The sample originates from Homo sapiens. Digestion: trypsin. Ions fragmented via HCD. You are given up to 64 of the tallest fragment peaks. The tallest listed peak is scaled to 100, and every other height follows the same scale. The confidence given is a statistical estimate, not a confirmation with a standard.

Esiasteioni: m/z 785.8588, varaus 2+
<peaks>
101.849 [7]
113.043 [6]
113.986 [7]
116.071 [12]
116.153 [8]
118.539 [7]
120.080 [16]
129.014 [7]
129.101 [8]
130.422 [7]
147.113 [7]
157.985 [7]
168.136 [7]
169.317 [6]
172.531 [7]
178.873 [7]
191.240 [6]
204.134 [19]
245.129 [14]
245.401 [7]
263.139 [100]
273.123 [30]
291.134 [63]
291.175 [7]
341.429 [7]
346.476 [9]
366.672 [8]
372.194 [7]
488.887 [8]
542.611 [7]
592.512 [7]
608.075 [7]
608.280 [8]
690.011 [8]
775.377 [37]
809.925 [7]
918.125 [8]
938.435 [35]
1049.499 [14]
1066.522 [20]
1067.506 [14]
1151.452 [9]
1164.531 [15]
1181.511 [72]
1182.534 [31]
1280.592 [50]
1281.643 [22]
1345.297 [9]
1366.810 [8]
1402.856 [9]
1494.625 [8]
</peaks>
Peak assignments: 147.113: y1; 204.134: y2; 775.377: y7; 938.435: y8; 1181.511: y10; 1280.592: y11; 291.134: b2; 129.101: y1-H2O; 273.123: b2-H2O; 372.194: b3-H2O; 116.071: a1; 263.139: a2; 120.080: imm F
Rank 1: (ac)-TFVDQYGQRDDGK (confidence 99%)
Modifications: acetylation on the N-terminus; Formula: C67H99N19O25; Precursor error: -1.8 ppm; Share of listed intensity explained: 56%; Protein match: Calbindin (CALB1, P05937); Protein positions: 60-72; Taxon: Homo sapiens; Precursor neutral mass: 1569.703 Da